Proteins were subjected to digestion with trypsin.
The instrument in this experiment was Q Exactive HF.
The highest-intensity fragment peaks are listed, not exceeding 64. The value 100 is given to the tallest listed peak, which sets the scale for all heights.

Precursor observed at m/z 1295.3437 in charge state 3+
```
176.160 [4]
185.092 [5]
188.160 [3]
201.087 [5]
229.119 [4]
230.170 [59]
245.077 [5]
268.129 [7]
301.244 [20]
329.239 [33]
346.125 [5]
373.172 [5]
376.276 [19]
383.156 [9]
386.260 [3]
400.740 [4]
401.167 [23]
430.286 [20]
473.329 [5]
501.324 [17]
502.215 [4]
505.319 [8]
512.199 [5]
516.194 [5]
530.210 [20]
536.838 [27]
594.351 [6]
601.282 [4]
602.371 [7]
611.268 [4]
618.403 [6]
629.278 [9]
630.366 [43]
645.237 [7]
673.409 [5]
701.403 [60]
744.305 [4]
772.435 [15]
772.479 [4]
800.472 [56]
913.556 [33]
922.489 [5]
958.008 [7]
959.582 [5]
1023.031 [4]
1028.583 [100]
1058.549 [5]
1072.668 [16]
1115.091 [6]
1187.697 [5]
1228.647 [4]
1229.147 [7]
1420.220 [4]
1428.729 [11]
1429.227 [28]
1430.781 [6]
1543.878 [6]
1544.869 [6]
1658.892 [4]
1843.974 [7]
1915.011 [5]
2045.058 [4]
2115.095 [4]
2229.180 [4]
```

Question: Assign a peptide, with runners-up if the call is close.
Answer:
1) (tmt)-VTAEAVLDPSTDEVLAEAGQDINEDLANRIEK(tmt): 99%

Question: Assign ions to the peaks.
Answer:
* 376.276 = y1
* 505.319 = y2
* 618.403 = y3
* 959.582 = y6
* 1072.668 = y7
* 536.838 = y7 2+
* 1187.697 = y8
* 594.351 = y8 2+
* 1430.781 = y10
* 1543.878 = y11
* 772.435 = y11 2+
* 1658.892 = y12
* 1843.974 = y14
* 922.489 = y14 2+
* 1915.011 = y15
* 958.008 = y15 2+
* 2115.095 = y17
* 1228.647 = y20 2+
* 329.239 = b1
* 430.286 = b2
* 501.324 = b3
* 630.366 = b4
* 701.403 = b5
* 800.472 = b6
* 913.556 = b7
* 1028.583 = b8
* 1420.220 = y24-NH3 2+
* 301.244 = a1
* 473.329 = a3
* 602.371 = a4
* 673.409 = a5
* 772.479 = a6
* 185.092 = internal-PS
* 201.087 = internal-AE
* 229.119 = internal-LD
* 245.077 = internal-DE
* 346.125 = internal-TDE
* 373.172 = internal-TAEA
* 401.167 = internal-DPST
* 530.210 = internal-PSTDE
* 629.278 = internal-PSTDEV
* 230.170 = cleaved tag
* 1229.147 = y20 2+ isotope
* 1544.869 = y11 isotope

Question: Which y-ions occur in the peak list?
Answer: y1, y2, y3, y6, y7, y8, y10, y11, y12, y14, y15, y17 and y20.

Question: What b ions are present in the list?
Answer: b1, b2, b3, b4, b5, b6, b7 and b8.